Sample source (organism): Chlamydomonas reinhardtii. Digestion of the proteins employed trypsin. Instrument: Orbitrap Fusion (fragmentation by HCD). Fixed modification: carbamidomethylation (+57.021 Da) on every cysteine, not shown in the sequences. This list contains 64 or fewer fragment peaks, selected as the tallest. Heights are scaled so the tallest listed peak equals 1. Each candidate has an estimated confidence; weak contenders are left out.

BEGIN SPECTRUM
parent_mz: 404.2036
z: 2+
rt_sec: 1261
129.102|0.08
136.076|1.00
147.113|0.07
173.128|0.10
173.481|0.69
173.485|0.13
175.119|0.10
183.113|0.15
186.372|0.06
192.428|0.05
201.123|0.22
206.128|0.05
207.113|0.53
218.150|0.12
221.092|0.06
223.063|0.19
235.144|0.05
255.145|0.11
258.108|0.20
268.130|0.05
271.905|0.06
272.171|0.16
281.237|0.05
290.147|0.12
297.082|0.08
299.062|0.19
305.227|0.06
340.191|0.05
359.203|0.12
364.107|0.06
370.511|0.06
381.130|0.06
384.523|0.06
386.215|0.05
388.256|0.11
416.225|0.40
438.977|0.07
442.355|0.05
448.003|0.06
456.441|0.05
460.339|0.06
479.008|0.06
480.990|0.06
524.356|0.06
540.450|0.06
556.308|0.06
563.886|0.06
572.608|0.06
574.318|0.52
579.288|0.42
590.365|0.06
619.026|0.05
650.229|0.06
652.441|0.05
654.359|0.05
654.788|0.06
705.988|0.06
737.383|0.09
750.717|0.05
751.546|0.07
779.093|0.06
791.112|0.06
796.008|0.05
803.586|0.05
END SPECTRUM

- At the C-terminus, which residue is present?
  Arginine, i.e. R.

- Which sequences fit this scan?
  EVYGSPR
Estimated probability: 0.98

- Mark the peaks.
  175.12  y1 +R
272.17  y2 +P
359.20  y3 +S
416.23  y4 +G
579.29  y5 +Y
290.15  y5²⁺
255.15  y2-NH3
201.12  a2
136.08  imm Y

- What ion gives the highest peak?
  m/z 136.076, ion imm Y, the immonium ion of tyrosine.

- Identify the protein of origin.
  Uncharacterized protein (CHLRE_16g665200v5, A8JF88), residues 395 to 401.

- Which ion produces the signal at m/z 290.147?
  The peak at m/z 290.147 is y5²⁺: the last 5 residues (YGSPR), charge 2+.